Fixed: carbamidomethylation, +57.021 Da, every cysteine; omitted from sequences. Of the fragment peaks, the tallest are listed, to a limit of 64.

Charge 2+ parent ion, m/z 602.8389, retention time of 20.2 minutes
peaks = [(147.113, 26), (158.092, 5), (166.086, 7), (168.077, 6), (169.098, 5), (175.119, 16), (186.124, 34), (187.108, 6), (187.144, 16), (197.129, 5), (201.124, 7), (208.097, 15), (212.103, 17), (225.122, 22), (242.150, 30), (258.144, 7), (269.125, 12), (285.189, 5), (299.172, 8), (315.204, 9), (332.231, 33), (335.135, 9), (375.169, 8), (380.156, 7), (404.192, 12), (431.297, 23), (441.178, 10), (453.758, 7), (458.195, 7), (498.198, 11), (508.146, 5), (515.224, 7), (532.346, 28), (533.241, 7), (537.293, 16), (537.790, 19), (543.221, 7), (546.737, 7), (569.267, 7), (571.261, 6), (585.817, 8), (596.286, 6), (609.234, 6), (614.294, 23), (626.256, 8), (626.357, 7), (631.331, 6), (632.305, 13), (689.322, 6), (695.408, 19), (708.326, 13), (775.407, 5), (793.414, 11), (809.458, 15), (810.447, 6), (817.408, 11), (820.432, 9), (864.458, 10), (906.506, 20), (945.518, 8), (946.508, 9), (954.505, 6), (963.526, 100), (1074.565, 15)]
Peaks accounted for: 147.113 is y1, 332.231 is y3, 431.297 is y4, 532.346 is y5, 695.408 is y6, 809.458 is y7, 906.506 is y8, 453.758 is y8 2+, 963.526 is y9, 242.150 is b2, 299.172 is b3, 315.204 is y3-NH3, 945.518 is y9-H2O, 946.508 is y9-NH3, 1074.565 is y10-NH3, 537.293 is y10-H2O 2+, 537.790 is y10-NH3 2+, 225.122 is b2-NH3, 186.124 is int. GK, 201.124 is int. TV, 212.103 is int. PN, 258.144 is int. TVG, 269.125 is int. GPN, 375.169 is int. PNY, 632.305 is int. PNYTVG
Peptide call: IQGPNYTVGKK (confident, 99%)
Modified residues: none
Formula: C54H89N15O16
Precursor error: +1.7 ppm
Share of listed intensity explained: 61%
Backbone bonds with an ion: 8 of 10
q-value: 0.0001
Source protein: Elongation factor 2 (MMYC01_204380, A0A175W8E2)
Location: 414-424
Organism: Madurella mycetomatis

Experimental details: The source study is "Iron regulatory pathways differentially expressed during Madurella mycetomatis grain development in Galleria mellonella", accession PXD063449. The sample material stems from Madurella mycetomatis. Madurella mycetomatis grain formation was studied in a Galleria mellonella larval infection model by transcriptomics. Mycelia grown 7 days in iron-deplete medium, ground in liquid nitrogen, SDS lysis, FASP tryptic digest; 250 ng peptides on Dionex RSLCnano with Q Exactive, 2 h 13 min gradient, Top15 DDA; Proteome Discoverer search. Sample details: strain: MM55; material: mycelia; treatment: iron limitation; time: 7 days; medium: iron-deplete yeast nitrogen base with glucose and glutamine, pH 6.5; extract: SDS lysate, FASP tryptic digest. The proteins had been digested by trypsin. The instrument was Q Exactive, and the fragmentation method was HCD.